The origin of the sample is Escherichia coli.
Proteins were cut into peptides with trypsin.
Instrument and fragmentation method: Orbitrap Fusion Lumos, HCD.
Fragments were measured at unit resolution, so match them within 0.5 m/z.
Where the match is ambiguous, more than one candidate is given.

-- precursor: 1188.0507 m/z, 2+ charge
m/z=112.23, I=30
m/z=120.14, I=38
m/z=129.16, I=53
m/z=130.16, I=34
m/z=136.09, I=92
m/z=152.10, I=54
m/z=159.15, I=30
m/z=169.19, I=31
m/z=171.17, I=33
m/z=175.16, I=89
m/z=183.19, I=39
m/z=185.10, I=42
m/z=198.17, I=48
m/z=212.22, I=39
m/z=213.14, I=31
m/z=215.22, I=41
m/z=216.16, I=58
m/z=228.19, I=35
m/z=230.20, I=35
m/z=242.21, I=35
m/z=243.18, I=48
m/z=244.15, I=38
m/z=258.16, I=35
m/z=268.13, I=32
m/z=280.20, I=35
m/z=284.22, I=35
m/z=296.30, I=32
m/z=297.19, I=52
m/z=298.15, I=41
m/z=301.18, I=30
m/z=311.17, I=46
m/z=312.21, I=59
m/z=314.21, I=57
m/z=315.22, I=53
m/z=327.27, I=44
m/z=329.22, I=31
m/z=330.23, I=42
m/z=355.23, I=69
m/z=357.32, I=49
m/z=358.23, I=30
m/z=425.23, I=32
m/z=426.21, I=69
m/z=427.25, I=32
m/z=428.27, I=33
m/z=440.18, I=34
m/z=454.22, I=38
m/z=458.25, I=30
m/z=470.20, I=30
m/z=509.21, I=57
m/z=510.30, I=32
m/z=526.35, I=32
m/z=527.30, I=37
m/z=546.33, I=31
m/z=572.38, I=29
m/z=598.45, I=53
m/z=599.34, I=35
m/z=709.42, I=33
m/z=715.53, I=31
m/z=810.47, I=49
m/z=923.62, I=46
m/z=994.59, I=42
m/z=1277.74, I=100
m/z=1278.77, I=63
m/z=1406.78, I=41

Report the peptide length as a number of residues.
20 residues in total.

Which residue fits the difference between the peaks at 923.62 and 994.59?
Measured gap 70.97 versus residue mass 71.04: a match to alanine (A).

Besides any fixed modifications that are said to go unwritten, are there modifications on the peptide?
No modifications to list.

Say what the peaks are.
175.16 y(1) +R | 546.33 y(5) | 709.42 y(6) +Y | 810.47 y(7) +T | 923.62 y(8) +L | 994.59 y(9) +A | 1277.74 y(11) +PW | 1406.78 y(12) +E | 216.16 b(2) +QS | 198.17 b(2)-H2O | 297.19 b(3)-H2O | 526.35 b(5)-H2O | 527.30 b(5)-NH3 | 120.14 immonium F | 136.09 immonium Y | 159.15 immonium W | 1278.77 y(11) iso1

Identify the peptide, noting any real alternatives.
QSVQTYFDEPWALTYANADR 99%

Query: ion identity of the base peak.
m/z 1277.74 is due to y(11), that is, the last 11 residues (PWALTYANADR), charge 1+.

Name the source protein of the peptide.
Chromosome partition protein MukF (mukF, P60293), residues 303 to 322.